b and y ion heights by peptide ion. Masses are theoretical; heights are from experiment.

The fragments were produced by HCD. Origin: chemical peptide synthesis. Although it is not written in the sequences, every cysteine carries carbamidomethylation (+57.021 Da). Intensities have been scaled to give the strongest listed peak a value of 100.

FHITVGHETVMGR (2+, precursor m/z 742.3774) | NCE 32
175.12; 11% y(1)+
232.14; 4% y(2)+
285.13; 100% b(2)+
363.18; 3% y(3)+
398.22; 36% b(3)+
443.71; 3% y(8)++
462.25; 2% y(4)+
493.25; 2% y(9)++
499.27; 7% b(4)+
543.77; 4% y(10)++
563.30; 8% y(5)+
600.31; 12% y(11)++
655.36; 3% b(6)+
668.84; 17% y(12)++
692.34; 6% y(6)+
829.40; 16% y(7)+
886.42; 50% y(8)+
921.46; 2% b(8)+
985.49; 20% y(9)+
1086.54; 87% y(10)+
1199.62; 67% y(11)+

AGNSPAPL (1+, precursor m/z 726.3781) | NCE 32
229.15; 100% y(2)+
243.11; 9% b(3)+
300.19; 6% y(3)+
330.14; 18% b(4)+
397.24; 28% y(4)+
427.19; 10% b(5)+
484.28; 9% y(5)+
498.23; 24% b(6)+

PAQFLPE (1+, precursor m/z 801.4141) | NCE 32
169.10; 9% b(2)+
245.11; 18% y(2)+
297.16; 100% b(3)+
358.20; 4% y(3)+
444.22; 87% b(4)+
557.31; 23% b(5)+
654.36; 2% b(6)+

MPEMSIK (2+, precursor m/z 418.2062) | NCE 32
147.11; 30% y(1)+
229.10; 2% b(2)+
260.20; 11% y(2)+
347.23; 24% y(3)+
352.69; 90% y(6)++
358.14; 26% b(3)+
478.27; 41% y(4)+
607.31; 45% y(5)+
704.36; 100% y(6)+

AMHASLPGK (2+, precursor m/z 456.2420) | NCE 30
147.11; 14% y(1)+
203.08; 3% b(2)+
204.13; 13% y(2)+
301.19; 60% y(3)+
340.14; 26% b(3)+
355.20; 100% y(7)++
383.19; 2% b(8)++
411.18; 9% b(4)+
414.27; 4% y(4)+
420.72; 12% y(8)++
498.21; 9% b(5)+
501.30; 13% y(5)+
572.34; 33% y(6)+
611.30; 10% b(6)+
709.40; 20% y(7)+
765.37; 2% b(8)+

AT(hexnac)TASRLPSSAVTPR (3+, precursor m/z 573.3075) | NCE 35
175.12; 14% y(1)+
272.17; 31% y(2)+
373.22; 9% y(3)+
472.29; 12% y(4)+
543.32; 9% y(5)+
585.83; 13% y(11)++
621.35; 41% y(12)++
671.88; 66% y(13)++
717.39; 10% y(7)+
814.44; 100% y(8)+
927.53; 32% y(9)+